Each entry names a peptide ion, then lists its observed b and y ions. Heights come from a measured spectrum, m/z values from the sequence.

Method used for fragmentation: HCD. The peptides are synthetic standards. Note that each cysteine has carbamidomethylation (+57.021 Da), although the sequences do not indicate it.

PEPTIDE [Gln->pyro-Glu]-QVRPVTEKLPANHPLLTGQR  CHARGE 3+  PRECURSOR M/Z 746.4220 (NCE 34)
175.119(10) "y1"
211.108(2) "b2"
360.199(4) "y3"
367.209(9) "b3"
392.737(7) "y7^2+"
461.247(11) "y4"
517.803(9) "b9^2+"
553.807(1) "y10^2+"
563.330(3) "b5"
566.330(2) "b10^2+"
574.331(11) "y5"
601.848(3) "b11^2+"
602.333(18) "y11^2+"
658.870(3) "b12^2+"
664.378(4) "b6"
687.415(11) "y6"
727.399(25) "b13^2+"
775.926(1) "b14^2+"
784.468(100) "y7"
793.420(14) "b7"
921.515(22) "b8"
1034.599(12) "b9"
1035.569(10) "y9"
1106.607(4) "y10"
1202.689(2) "b11"
1203.659(16) "y11"
1316.732(6) "b12"
1453.791(2) "b13"

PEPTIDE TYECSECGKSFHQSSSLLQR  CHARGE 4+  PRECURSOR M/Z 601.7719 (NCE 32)
175.119(23) "y1"
265.118(85) "b2"
303.178(8) "y2"
416.262(19) "y3"
473.256(4) "y12^3+"
528.283(31) "y9^2+"
529.346(12) "y4"
545.607(8) "y14^3+"
601.817(73) "y10^2+"
616.378(27) "y5"
617.632(19) "y16^3+"
645.333(19) "y11^2+"
670.976(54) "y17^3+"
703.410(42) "y6"
713.990(50) "y18^3+"
737.892(54) "y13^2+"
768.344(19) "y19^3+"
790.442(100) "y7"
817.907(54) "y14^2+"
882.428(19) "y15^2+"
918.500(58) "y8"
925.944(62) "y16^2+"
1005.960(12) "y17^2+"
1055.559(12) "y9"

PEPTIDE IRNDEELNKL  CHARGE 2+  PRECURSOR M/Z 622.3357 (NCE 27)
132.102(2) "y1"
260.197(28) "y2"
270.192(3) "b2"
374.240(11) "y3"
379.177(3) "b6^2+"
435.719(3) "b7^2+"
487.324(6) "y4"
499.262(14) "b4"
556.788(12) "b9^2+"
565.794(37) "y9^2+"
616.366(5) "y5"
628.305(14) "b5"
745.409(6) "y6"
757.348(55) "b6"
870.432(75) "b7"
974.479(3) "y8"
984.474(100) "b8"
1112.569(6) "b9"

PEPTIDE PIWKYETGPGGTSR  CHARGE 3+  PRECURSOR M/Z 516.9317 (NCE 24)
175.119(2) "y1"
211.144(18) "b2"
287.651(47) "y6^2+"
316.162(12) "y7^2+"
366.685(2) "y8^2+"
397.223(2) "b3"
409.216(2) "b6^2+"
420.220(6) "y4"
459.740(5) "b7^2+"
477.242(19) "y5"
488.250(9) "b8^2+"
536.777(8) "b9^2+"
574.294(25) "y6"
576.786(13) "y11^2+"
631.316(14) "y7"
669.826(100) "y12^2+"
726.367(19) "y13^2+"
732.363(11) "y8"
817.424(3) "b6"
861.406(2) "y9"
918.472(5) "b7"
975.493(11) "b8"
1024.469(9) "y10"

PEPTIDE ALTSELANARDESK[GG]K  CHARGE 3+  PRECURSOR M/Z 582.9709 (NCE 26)
185.128(14) "b2"
286.176(5) "b3"
474.249(1) "y7^2+"
502.251(1) "b5"
531.270(2) "y8^2+"
566.789(10) "y9^2+"
623.331(15) "y10^2+"
687.852(17) "y11^2+"
731.368(35) "y12^2+"
781.892(100) "y13^2+"
838.434(2) "y14^2+"

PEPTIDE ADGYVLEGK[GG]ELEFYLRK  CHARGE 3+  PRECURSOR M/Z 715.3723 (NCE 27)
147.113(4) "y1"
187.071(9) "b2"
244.093(9) "b3"
303.214(3) "y2"
407.156(9) "b4"
416.298(2) "y3"
506.225(4) "b5"
579.361(7) "y4"
670.372(5) "y9^2+"
698.883(27) "y10^2+"
726.430(8) "y5"
763.404(38) "y11^2+"
819.946(100) "y12^2+"
855.472(9) "y6"
869.480(87) "y13^2+"
951.012(12) "y14^2+"
968.556(7) "y7"
979.523(38) "y15^2+"
1037.036(10) "y16^2+"
1097.599(6) "y8"
1396.758(3) "y10"

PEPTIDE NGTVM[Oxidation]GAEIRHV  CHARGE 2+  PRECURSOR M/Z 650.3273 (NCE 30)
118.086(12) "y1"
172.072(15) "b2"
255.145(21) "y2"
273.119(36) "b3"
372.188(9) "b4"
411.246(28) "y3"
464.737(36) "y8^2+"
514.271(39) "y9^2+"
524.330(23) "y4"
564.795(23) "y10^2+"
591.788(27) "b11^2+"
593.306(34) "y11^2+"
653.373(25) "y5"
724.410(17) "y6"
781.432(100) "y7"
928.467(97) "y8"
1027.535(31) "y9"

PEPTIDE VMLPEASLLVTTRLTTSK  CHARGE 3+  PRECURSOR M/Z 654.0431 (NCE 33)
147.113(9) "y1"
231.116(67) "b2"
234.145(7) "y2"
335.193(5) "y3"
344.200(5) "b3"
436.240(3) "y4"
503.798(2) "y9^2+"
560.340(4) "y10^2+"
616.882(2) "y11^2+"
660.398(7) "y12^2+"
695.917(23) "y13^2+"
705.425(2) "y6"
760.438(17) "y14^2+"
806.473(4) "y7"
808.965(100) "y15^2+"
865.507(23) "y16^2+"
907.521(20) "y8"
931.027(2) "y17^2+"
1006.589(20) "y9"
1119.673(17) "y10"
1232.757(4) "y11"
1319.789(6) "y12"
1390.826(4) "y13"
1519.869(1) "y14"